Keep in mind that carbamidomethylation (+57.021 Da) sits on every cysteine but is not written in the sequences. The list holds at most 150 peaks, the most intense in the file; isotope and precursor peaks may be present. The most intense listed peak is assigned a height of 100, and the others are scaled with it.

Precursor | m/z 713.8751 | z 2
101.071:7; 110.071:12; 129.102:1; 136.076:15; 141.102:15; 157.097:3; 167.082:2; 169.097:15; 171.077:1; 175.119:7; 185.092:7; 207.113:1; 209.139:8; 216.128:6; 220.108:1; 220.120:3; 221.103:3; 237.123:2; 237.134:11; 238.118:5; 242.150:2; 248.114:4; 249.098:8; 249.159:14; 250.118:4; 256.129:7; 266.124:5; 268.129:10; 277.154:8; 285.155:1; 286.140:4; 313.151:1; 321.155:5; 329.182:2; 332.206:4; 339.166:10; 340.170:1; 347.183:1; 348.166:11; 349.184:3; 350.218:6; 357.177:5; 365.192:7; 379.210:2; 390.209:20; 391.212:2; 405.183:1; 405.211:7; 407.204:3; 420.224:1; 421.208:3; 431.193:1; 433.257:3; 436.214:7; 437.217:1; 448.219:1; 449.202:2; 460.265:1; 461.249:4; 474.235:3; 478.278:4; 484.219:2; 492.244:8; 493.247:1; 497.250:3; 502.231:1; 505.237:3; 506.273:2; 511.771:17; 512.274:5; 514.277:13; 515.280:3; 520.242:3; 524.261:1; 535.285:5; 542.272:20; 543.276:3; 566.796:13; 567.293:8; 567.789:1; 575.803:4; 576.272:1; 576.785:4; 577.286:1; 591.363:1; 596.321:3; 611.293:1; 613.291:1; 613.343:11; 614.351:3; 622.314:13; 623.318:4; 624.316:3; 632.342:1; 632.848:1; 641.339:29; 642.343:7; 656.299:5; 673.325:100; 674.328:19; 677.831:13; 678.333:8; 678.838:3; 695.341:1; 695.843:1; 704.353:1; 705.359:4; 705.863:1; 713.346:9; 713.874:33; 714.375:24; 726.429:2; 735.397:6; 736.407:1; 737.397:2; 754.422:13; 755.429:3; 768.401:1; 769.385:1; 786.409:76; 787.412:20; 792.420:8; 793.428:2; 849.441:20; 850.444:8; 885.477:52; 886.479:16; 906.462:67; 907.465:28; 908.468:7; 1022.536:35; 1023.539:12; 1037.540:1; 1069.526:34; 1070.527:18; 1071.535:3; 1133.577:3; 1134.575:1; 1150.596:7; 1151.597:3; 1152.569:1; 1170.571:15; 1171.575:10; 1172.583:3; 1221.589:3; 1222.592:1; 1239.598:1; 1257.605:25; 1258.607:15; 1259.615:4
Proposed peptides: not identified
Observed mass: 1425.736 Da

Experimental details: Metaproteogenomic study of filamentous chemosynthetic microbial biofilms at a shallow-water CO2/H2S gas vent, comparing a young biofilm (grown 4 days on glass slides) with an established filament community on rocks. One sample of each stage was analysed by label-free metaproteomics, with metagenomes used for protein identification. Digestion was done with trypsin.